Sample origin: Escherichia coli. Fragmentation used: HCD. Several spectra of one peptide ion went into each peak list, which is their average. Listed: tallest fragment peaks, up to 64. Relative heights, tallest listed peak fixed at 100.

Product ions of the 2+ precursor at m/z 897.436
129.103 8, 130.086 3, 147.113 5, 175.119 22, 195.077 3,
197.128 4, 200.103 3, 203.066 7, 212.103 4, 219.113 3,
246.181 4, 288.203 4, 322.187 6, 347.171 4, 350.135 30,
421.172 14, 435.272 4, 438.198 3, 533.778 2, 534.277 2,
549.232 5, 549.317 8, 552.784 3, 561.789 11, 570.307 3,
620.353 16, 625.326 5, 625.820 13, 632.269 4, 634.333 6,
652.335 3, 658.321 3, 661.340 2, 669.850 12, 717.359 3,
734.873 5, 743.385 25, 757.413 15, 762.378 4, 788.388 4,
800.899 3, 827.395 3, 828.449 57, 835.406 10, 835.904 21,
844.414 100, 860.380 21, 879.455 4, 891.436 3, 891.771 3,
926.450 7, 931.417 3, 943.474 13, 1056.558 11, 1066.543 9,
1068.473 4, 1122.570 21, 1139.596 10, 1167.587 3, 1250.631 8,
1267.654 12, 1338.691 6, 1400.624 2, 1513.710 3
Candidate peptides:
  SDFA[Trimethyl]QM[Oxidation]LDAHANFLR, very high, 99%
Mods: trimethylation on A4 and oxidation on M6
Intensity explained: 35%
Bond coverage: 11 of 14
Source protein: Peptidoglycan-associated lipoprotein (pal, P0A912)
Protein positions: 82-96
Protein's organism: Escherichia coli
Annotated peaks: {"y7": 828.45, "b3": 350.14, "y1": 175.12, "y5": 620.35, "y6": 757.41, "y8": 943.47, "y11-CH4SO": 1267.65, "y9": 1056.56, "y10-CH4SO": 1139.60, "y4": 549.32, "y8-NH3": 926.45, "b2": 203.07, "y3": 435.27, "y2": 288.20}